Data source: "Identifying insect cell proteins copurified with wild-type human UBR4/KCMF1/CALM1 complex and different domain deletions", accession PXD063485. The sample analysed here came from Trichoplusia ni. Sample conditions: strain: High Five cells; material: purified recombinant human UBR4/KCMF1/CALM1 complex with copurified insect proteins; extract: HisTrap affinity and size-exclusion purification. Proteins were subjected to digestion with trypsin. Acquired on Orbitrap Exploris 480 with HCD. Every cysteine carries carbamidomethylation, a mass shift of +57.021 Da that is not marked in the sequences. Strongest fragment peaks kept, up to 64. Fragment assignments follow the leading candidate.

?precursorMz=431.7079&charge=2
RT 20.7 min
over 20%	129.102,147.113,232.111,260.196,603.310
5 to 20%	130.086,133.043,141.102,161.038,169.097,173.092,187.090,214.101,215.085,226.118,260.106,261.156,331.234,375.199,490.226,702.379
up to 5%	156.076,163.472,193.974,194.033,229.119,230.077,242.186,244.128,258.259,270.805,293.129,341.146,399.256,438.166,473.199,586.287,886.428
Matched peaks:
129.102	y1-H2O
130.086	y1-NH3
133.043	a1
147.113	y1
229.119	int(LD)
230.077	int(DN)
232.111	a2
244.128	y2-NH3
260.106	b2
261.156	y2
375.199	y3
473.199	y4-NH3
490.226	y4
586.287	y5-NH3
603.310	y5
702.379	y6
Match: CVLDNNK
Confidence in the match: 99%
Competing matches: n/a
Error: -0.2 ppm
Bond coverage: 6 of 6
Organism: Trichoplusia ni
Neutral mass: 861.401 Da
Order taken from the database: none